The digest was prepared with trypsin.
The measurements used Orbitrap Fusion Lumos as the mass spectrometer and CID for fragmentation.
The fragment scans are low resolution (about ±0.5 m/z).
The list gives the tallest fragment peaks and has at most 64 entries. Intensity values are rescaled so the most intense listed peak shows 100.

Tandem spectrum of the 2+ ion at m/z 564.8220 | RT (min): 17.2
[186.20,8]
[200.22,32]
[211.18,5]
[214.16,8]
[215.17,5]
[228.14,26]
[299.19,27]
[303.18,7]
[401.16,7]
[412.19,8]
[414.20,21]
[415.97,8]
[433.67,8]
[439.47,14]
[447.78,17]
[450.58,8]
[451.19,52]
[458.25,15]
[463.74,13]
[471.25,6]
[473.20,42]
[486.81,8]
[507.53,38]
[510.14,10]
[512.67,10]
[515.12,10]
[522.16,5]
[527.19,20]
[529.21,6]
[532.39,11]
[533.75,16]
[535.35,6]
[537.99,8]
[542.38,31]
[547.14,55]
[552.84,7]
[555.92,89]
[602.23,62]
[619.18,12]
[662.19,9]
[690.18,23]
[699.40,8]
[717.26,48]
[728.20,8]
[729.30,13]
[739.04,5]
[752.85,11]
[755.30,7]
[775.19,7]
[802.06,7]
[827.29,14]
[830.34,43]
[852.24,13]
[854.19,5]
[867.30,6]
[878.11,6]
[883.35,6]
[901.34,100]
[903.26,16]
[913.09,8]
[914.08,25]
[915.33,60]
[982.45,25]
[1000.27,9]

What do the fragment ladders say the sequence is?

Since the precursor at m/z 564.8220 has charge 2+, its neutral mass is 1127.629 Da.

y ladder from the C-terminus, baseline water + proton = 19.018:
y2 303.18: +284.16 = a gap that could be F + H, or H + M(+15.99), or K/Q + R
y4 473.20: +170.02 = a gap that could be A + V, or G + L/I
y5 602.23: +129.03 = E
y6 717.26: +115.03 = D
y7 830.34: +113.08 = L/I
y8 901.34: +71.00 = A
Intact peptide (MH+) less the final y ion: 227.30 = a gap that could be A + R, or K/Q + V, or L/I + N

Beginning at a proton (1.007), read the b ions from the N-terminus:
b2 228.14: +227.13 = a gap that could be A + R, or K/Q + V, or L/I + N
b3 299.19: +71.05 = A
b4 412.19: +113.00 = L/I
b5 527.19: +115.00 = D
b ion 982.45: +455.26 = an unresolved gap
From the last b ion up to MH+ less water: 128.18 = K/Q

b 982.45 plus y 303.18 differs from the neutral mass plus two protons by 155.99 = R

Reading, N- to C-terminus: <227.13>ALDE<170.02>R(K/Q) (unresolved stretches are given as masses). Mass does not tell L from I, so L stands for either.

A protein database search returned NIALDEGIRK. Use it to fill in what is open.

The gap of 227.13 is NI, calculated 227.127.
The gap of 170.02 is GI, calculated 170.106.
Peptide mass: 1127.630 Da (calculated).

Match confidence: 0.99
Peak assignments:
901.34	y8
555.92	p-H2O++
602.23	y5
451.19	y8++
717.26	y6
830.34	y7
473.20	y4
507.53	y9++
299.19	b3
228.14	b2
982.45	b9
527.19	b5
510.14	b5-NH3
412.19	b4
303.18	y2
883.35	y8-H2O